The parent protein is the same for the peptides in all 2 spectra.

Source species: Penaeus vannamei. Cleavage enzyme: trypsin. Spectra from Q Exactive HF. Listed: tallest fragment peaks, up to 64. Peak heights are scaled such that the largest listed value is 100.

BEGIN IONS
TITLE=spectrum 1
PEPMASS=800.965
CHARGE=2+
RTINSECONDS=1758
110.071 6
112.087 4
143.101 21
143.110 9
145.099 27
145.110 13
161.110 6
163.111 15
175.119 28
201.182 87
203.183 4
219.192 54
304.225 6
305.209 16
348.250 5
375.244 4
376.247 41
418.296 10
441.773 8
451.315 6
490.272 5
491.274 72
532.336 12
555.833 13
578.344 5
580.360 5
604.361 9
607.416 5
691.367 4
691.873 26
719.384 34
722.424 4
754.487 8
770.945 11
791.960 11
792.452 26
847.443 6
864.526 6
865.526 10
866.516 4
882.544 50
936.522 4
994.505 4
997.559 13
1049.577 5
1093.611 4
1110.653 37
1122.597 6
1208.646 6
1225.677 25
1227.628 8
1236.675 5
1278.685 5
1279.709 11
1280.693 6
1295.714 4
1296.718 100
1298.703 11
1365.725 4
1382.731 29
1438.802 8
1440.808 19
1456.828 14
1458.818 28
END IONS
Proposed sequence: (+304.21)-ADIDQFK(+304.21)R
Estimated confidence: 99%
Runners-up: none
Annotated peaks: 175.119 is y1, 607.416 is y2, 754.487 is y3, 882.544 is y4, 441.773 is y4(2+), 997.559 is y5, 1110.653 is y6, 555.833 is y6(2+), 1225.677 is y7, 376.247 is b1, 491.274 is b2, 604.361 is b3, 719.384 is b4, 847.443 is b5, 994.505 is b6, 864.526 is y4-H2O, 865.526 is y4-NH3, 1093.611 is y6-NH3, 1208.646 is y7-NH3, 348.250 is a1, 791.960 is precursor-H2O(2+), 792.452 is precursor-NH3(2+), 112.087 is Imm-R-NH3, 305.209 is cleaved tag

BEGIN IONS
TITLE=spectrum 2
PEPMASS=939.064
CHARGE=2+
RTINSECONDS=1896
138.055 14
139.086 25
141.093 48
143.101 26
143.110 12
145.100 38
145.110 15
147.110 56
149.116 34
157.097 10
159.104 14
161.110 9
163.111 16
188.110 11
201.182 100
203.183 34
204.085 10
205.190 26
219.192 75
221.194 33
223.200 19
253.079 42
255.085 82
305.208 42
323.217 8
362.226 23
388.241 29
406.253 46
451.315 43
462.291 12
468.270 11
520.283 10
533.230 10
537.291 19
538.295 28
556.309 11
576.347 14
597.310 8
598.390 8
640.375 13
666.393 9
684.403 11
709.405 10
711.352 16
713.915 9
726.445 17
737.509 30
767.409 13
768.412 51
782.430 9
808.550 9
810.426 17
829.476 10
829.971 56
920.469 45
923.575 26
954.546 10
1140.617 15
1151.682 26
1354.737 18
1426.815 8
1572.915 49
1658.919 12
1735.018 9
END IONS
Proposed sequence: (+304.21)-K(+304.21)ADIDQFK(+304.21)
Estimated confidence: 99%
Runners-up: none
Annotated peaks: 451.315 is y1, 598.390 is y2, 726.445 is y3, 954.546 is y5, 1140.617 is y7, 737.509 is b1, 808.550 is b2, 923.575 is b3, 1151.682 is b5, 576.347 is b5(2+), 640.375 is b6(2+), 1426.815 is b7, 713.915 is b7(2+)

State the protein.
Small ribosomal subunit protein uS13 (C7M84_020559, A0A3R7SHM1).

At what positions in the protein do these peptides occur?
KADIDQFK (47-54), ADIDQFKR (48-55).

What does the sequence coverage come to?
The peptides include 9 of the 152 residues of the protein (6%).